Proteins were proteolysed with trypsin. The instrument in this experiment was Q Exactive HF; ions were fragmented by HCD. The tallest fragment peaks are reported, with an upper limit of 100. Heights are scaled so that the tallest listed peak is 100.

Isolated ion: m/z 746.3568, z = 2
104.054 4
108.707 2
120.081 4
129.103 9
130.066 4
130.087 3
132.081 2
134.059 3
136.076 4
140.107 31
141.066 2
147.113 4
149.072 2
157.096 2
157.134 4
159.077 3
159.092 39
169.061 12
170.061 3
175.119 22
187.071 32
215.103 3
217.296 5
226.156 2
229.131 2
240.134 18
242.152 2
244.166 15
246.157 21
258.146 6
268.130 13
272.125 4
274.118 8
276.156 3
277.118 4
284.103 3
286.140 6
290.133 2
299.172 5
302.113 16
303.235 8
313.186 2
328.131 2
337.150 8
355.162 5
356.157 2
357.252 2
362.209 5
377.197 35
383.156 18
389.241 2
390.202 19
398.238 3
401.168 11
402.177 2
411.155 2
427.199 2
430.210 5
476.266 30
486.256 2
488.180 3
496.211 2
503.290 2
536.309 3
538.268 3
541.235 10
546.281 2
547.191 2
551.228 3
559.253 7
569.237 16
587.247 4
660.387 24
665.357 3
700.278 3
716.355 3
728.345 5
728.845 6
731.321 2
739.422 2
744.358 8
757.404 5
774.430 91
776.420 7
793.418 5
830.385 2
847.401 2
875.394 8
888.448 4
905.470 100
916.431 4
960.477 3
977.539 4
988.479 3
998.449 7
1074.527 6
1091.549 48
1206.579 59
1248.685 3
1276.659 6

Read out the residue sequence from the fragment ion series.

The precursor appears at m/z 746.3568 with charge 2+; its neutral mass is 1490.699 Da.

With water plus a proton (19.018) as the starting point, the y ladder from the C-terminus reads:
y1 175.119: +156.101 = R
y2 246.157: +71.038 = A
y3 377.197: +131.040 = M
y4 476.266: +99.069 = V
y? 660.387: +184.121 = a gap, perhaps A + L/I
y? 774.430: +114.043 = N
y? 905.470: +131.040 = M
y? 1091.549: +186.079 = W
y? 1206.579: +115.030 = D
MH+ minus the last y ion: 285.13 = a gap, perhaps E + R

Starting from a proton (1.007), the b series reads from the N-terminus:
b? 187.071: +186.064 = a gap, perhaps W, or A + D, or E + G
b? 286.140: +99.069 = V
b? 401.168: +115.028 = D
b? 587.247: +186.079 = W

So far the sequence reads <gap 186.064>VDWMN<gap 184.121>VMAR, with masses in place of the unread parts.

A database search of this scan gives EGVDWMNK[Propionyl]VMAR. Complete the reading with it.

186.064 = EG (calculated 186.064)
184.121 = K[Propionyl] (calculated 184.121)
The whole peptide comes to 1490.701 Da, against 1490.699 measured.

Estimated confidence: fairly confident, 90%
Peak assignments:
175.12 y1
246.16 y2
377.20 y3
476.27 y4
660.39 y5
774.43 y6
905.47 y7
1091.55 y8
546.28 y8²⁺
1206.58 y9
187.07 b2
286.14 b3
401.17 b4
587.25 b5
229.13 y2-NH3
757.40 y6-NH3
888.45 y7-NH3
1074.53 y8-NH3
169.06 b2-H2O
268.13 b3-H2O
383.16 b4-H2O
569.24 b5-H2O
700.28 b6-H2O
998.45 b8-H2O
159.08 a2
258.15 a3
559.25 a5
129.10 int(GV-CO)
157.10 int(GV)
215.10 int(VD)
272.13 int(GVD)
274.12 int(DW-CO)
299.17 int(NK[Propionyl])
302.11 int(DW)
398.24 int(NK[Propionyl]V)
430.21 int(MNK[Propionyl])
104.05 Imm-M
159.09 Imm-W